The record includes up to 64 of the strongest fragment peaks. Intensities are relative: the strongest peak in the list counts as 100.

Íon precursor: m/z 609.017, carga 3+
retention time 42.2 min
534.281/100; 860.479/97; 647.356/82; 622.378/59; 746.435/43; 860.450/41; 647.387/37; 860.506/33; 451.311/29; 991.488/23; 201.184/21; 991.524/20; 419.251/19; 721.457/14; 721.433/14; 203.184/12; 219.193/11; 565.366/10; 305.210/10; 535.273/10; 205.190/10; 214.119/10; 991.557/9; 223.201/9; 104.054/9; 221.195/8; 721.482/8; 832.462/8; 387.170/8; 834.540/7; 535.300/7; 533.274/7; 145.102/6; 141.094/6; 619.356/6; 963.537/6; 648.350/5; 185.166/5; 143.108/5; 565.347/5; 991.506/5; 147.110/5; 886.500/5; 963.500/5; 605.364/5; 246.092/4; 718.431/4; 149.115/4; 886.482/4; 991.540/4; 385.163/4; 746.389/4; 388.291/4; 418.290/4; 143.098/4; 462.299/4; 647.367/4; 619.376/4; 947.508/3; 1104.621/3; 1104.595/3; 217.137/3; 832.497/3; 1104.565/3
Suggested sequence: (+304.21)-NDIVNMLVGNK(+304.21)
Match probability: 0.99
Alternative assignments: -
Modified residues: an iTRAQ 8-plex tag on the N-terminus and an iTRAQ 8-plex tag on K11
Chemical formula: C65[13C]14H137N21[15N]2O23S
Calculated mass: 1824.0389 Da
Share of listed intensity explained: 47%
Bond coverage: 10 of 10
Protein match: Ras-related protein Rab-18 (RAB18, A0ABI7XQJ9)
Location: 113-123
Measured neutral mass: 1824.029 Da
Order not fixed by the main ion series: none
Peak annotations: 451.311 is y_1 | 565.366 is y_2 | 622.378 is y_3 | 721.457 is y_4 | 834.540 is y_5 | 419.251 is b_1 | 534.281 is b_2 | 647.367 is b_3 | 746.435 is b_4 | 860.479 is b_5 | 991.524 is b_6 | 1104.595 is b_7 | 605.364 is y_3-17 | 619.376 is a_3 | 214.119 is internal-VN | 246.092 is internal-NM | 104.054 is imm. M

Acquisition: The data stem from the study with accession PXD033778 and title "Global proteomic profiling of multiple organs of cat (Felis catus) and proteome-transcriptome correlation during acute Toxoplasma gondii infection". The analysed material came from Felis catus. Sample conditions: time: 7 days post-infection. Enzyme used for proteolysis: trypsin. Instrument of acquisition: TripleTOF 5600.